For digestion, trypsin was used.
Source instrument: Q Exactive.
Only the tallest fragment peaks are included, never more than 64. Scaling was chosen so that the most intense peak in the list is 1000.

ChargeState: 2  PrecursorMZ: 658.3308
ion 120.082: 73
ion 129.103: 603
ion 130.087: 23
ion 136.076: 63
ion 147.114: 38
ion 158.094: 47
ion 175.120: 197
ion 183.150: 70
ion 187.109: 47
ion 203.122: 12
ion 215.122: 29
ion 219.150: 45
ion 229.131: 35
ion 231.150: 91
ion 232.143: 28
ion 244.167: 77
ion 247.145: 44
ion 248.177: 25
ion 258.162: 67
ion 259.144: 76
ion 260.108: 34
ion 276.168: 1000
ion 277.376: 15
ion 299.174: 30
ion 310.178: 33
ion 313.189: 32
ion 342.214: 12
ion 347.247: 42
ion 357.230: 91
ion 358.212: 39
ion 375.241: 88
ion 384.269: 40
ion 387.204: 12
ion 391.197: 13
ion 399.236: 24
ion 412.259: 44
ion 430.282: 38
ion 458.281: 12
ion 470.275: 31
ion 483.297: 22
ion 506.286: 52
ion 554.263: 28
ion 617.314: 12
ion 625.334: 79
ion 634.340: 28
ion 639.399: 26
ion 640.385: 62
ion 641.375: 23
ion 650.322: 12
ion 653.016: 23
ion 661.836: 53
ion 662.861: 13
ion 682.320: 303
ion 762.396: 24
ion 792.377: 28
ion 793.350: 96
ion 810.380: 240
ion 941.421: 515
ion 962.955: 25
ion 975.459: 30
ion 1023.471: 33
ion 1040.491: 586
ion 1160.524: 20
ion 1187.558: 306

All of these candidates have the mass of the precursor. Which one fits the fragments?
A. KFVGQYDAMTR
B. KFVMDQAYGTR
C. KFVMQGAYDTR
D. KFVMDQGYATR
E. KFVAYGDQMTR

Answer: C

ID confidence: 99%
Assigned peaks: 175.120 (y1+), 391.197 (y3+), 554.263 (y4+), 682.320 (y6+), 810.380 (y7+), 941.421 (y8+), 1187.558 (y10+), 276.168 (b2+), 375.241 (b3+), 506.286 (b4+), 634.340 (b5+), 762.396 (b7+), 1040.491 (b9+), 158.094 (y1-NH3+), 792.377 (y7-H2O+), 793.350 (y7-NH3+), 258.162 (b2-H2O+), 259.144 (b2-NH3+), 357.230 (b3-H2O+), 358.212 (b3-NH3+), 617.314 (b5-NH3+), 1023.471 (b9-NH3+), 248.177 (a2+), 347.247 (a3+), 219.150 (internal-FV-CO), 247.145 (internal-FV), 260.108 (internal-MQ), 120.082 (F immonium), 136.076 (Y immonium)